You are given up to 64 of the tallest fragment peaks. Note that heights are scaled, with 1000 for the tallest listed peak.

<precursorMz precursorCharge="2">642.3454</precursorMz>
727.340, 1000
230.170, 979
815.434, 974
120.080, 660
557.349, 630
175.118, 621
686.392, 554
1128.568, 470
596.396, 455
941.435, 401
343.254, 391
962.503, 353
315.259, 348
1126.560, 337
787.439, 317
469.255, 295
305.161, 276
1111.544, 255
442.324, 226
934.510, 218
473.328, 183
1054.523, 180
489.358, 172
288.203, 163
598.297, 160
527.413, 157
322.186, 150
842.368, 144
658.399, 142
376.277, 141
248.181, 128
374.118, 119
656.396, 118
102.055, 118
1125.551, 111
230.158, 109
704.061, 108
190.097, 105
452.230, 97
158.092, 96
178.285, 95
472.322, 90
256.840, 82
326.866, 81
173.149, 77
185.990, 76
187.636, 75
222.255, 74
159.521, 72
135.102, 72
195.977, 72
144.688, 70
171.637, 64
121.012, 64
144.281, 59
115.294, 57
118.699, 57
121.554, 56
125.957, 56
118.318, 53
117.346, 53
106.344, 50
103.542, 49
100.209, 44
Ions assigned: immonium E (102.055) | immonium F (120.080) | y1-NH3+ (158.092) | y1+ (175.118) | whole tag (230.170) | y2-NH3+ (305.161) | a1+ (315.259) | y2+ (322.186) | b1+ (343.254) | internal DEE (374.118) | b2+ (442.324) | y3-NH3+ (452.230) | y3+ (469.255) | b3+ (557.349) | y4+ (598.297) | a4+ (658.399) | b4+ (686.392) | y5+ (727.340) | a5+ (787.439) | b5+ (815.434) | y6+ (842.368) | a6+ (934.510) | y7+ (941.435) | b6+ (962.503)
Possible peptides:
1. (+229.16)-LVDEEFFR, almost certain, 99%
Elemental formula: C57[13C]4H91N12[15N]O17; Calculated mass: 1282.6760 Da; Precursor error: +0.2 ppm; Explained intensity: 66%; Source protein: Microtubule associated protein 1S (MAP1S, A0A8I3PYU6); Position in protein: 961-968; Order not fixed by the main ion series: none

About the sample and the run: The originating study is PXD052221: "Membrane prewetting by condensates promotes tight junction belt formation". Sample organism: Canis lupus familiaris. Conditions of this sample: strain: MDCK-II. Protein cleavage by trypsin. Spectrometer: Orbitrap Fusion Lumos.